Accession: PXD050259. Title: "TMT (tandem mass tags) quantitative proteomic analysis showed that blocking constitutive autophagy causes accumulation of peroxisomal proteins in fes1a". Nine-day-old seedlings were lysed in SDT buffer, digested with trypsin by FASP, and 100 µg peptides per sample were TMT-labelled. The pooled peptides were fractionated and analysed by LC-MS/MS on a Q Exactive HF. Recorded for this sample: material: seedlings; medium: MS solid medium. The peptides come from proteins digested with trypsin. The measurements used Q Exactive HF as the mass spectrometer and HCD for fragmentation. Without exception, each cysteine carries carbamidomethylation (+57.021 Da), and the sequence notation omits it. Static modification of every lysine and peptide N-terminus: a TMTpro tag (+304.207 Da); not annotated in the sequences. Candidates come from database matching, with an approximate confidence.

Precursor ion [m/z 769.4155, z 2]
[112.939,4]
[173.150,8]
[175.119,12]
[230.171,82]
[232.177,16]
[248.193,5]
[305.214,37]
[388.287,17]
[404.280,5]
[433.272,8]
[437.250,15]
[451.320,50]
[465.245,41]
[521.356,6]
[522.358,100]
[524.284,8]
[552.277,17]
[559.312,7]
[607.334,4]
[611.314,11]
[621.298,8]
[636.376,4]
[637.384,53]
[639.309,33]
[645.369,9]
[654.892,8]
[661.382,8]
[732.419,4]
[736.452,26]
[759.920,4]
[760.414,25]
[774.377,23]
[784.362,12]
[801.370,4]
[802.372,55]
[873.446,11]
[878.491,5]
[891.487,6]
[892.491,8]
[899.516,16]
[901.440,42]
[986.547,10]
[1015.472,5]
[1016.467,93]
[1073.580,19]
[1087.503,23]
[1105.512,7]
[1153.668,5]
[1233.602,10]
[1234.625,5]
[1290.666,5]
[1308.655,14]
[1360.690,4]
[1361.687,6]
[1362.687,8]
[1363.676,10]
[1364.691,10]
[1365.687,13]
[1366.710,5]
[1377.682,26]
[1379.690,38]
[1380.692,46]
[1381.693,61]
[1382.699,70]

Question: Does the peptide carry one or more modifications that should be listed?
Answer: Yes; deamidation on N6.

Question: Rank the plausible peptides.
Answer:
- CSSYVN(deam)AK 99%

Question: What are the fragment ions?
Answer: 522.358 [y2], 1016.467 [b6], 802.372 [b4], 637.384 [y3], 451.320 [y1], 901.440 [b5], 465.245 [b1], 305.214 [tag ion], 639.309 [b3], 736.452 [y4], 760.414 [p-18^2], 774.377 [a4], 1087.503 [b7], 1073.580 [y7], 552.277 [b2], 899.516 [y5], 437.250 [a1], 784.362 [b4-18], 611.314 [a3], 873.446 [a5], 986.547 [y6], 524.284 [a2], 621.298 [b3-18]

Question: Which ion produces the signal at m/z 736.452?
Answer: The signal at m/z 736.452 corresponds to y4, namely the last 4 residues (VNAK), charge 1+.